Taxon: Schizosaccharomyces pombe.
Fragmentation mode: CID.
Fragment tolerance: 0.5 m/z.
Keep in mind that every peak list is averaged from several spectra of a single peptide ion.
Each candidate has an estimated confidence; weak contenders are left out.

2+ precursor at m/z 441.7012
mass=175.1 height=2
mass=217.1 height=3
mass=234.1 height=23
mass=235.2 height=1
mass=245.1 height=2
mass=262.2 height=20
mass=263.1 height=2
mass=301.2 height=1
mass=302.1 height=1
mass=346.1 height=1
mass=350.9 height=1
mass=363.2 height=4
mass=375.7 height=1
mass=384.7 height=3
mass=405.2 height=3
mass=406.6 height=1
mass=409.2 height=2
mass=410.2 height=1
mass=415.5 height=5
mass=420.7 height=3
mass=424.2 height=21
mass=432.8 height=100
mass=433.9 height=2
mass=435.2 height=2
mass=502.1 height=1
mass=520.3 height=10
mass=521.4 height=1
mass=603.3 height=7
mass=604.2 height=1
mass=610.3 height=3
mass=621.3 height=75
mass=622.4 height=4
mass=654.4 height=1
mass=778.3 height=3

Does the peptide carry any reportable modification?
The answer is no.

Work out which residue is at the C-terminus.
That is arginine (R).

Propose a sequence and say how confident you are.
{"NFTDTER": "almost certain"}

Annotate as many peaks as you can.
175.1 = y1, 234.1 = a2, 245.1 = b2-17, 262.2 = b2, 363.2 = b3, 384.7 = y6^2, 405.2 = y3, 432.8 = precursor-18^2, 520.3 = y4, 521.4 = y4 13C, 603.3 = y5-18, 621.3 = y5, 622.4 = y5 13C

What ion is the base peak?
m/z 432.8 = precursor-18^2; the whole peptide after loss of water.

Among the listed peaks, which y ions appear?
y1, y3, y4, y5 and y6.